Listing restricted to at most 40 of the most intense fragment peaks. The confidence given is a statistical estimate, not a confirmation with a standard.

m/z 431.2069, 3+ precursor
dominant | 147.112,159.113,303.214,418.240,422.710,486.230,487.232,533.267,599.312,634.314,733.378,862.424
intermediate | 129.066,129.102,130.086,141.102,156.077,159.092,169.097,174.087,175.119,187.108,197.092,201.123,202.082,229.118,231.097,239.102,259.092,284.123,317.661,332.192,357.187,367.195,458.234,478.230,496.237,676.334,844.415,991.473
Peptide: NSVEEVTDDRK
Match probability: 0.99
Mods: none; Chemical formula: C51H86N16O23; Calculated mass: 1290.6052 Da; Precursor error: -4.9 ppm; Bond coverage: 9 of 10; Observed mass: 1290.599 Da; Specificity: one end was not made by the enzyme; Order not shown by the fragments: N1-S2
Explained peaks:
ion	m/z
y1	147.112
y2	303.214
y3	418.240
y4	533.267
y5	634.314
y5^2	317.661
y6	733.378
y6^2	367.195
y7	862.424
y8	991.473
y8^2	496.237
b2	202.082
y1-H2O	129.102
y1-NH3	130.086
y7-H2O	844.415
y7-H2O^2	422.710
y8-H2O^2	487.232
b3-NH3	284.123
a2	174.087
int(SV-CO)	159.113
int(SV-H2O)	169.097
int(SV)	187.108
int(VT)	201.123
int(VE)	229.118
int(EE-CO)	231.097
int(EE)	259.092

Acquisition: Sampled organism(s): Marchantia polymorpha. Digestion of the proteins employed trypsin. Fragment spectra were generated by HCD and measured on Orbitrap Exploris 480.